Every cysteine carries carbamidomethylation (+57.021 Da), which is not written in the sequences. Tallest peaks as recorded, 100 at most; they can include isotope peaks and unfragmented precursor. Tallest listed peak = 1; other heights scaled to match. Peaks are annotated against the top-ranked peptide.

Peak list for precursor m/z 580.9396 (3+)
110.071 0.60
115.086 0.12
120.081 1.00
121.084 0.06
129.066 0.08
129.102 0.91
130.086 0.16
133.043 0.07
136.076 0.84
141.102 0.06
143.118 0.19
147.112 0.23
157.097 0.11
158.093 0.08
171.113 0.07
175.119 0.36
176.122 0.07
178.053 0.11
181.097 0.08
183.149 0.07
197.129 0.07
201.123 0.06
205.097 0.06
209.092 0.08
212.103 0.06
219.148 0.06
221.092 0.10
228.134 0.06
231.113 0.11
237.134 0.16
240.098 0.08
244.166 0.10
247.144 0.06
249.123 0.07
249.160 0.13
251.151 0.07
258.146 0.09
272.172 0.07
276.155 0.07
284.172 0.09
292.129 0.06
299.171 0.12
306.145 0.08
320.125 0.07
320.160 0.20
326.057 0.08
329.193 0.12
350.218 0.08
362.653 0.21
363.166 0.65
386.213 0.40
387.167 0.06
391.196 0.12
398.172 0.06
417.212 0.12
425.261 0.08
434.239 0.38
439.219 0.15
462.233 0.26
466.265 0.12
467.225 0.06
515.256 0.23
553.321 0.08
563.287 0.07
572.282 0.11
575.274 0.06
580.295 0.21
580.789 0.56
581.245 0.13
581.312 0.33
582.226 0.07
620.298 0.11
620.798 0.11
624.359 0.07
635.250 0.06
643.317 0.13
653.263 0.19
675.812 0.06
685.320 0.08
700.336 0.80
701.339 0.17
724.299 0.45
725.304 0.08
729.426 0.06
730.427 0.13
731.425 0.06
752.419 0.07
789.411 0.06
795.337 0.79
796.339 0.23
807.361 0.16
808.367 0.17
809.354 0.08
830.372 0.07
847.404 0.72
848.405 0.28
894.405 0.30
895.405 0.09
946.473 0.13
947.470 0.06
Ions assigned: 175.12 (y_1 +R), 329.19 (y_3 +PG), 386.21 (y_4 +G), 515.26 (y_5 +E), 643.32 (y_6 +Q), 700.34 (y_7 +G), 847.40 (y_8 +F), 946.47 (y_9 +V), 653.26 (b_8), 724.30 (b_9 +A), 362.65 (b_9++), 795.34 (b_10 +A), 398.17 (b_10++), 894.41 (b_11 +V), 158.09 (y_1-NH3), 249.12 (y_5-H2O++), 830.37 (y_8-NH3), 635.25 (b_8-H2O), 143.12 (internal-AV-CO), 171.11 (internal-AV), 205.10 (internal-FG), 212.10 (internal-GPG), 219.15 (internal-VF-CO), 247.14 (internal-VF), 110.07 (immonium H), 120.08 (immonium F), 121.08 (immonium F isotope), 176.12 (y_1 isotope), 701.34 (y_7 isotope), 725.30 (b_9 isotope), 796.34 (b_10 isotope), 848.41 (y_8 isotope), 895.41 (b_11 isotope), 947.47 (y_9 isotope)
Match: GSHGGGEAAAVFGQEGPGR (prob. 99%)
Modified residues: none | Elemental formula: C72H109N25O26 | Monoisotopic mass: 1739.7976 Da | Error: -0.3 ppm | Cleavages seen: 10 of 18 | Protein: (rape) hypothetical protein (BnaC03g23780D, A0A078I152) | Residues: 39-57 | Protein's organism: Brassica napus | Precursor neutral mass: 1739.797 Da | Residues the ladder does not order: G1-A8, P17-G18

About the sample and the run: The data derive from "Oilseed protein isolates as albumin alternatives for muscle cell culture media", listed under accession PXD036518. Sample conditions: organism: Brassica napus; material: rapeseed protein isolate; extract: alkaline extraction, acid precipitation, soluble at pH 7.2, ultrafiltration 3 kDa. Digestion of the proteins employed trypsin. Precursors were fragmented using HCD; instrument: Orbitrap Exploris 480.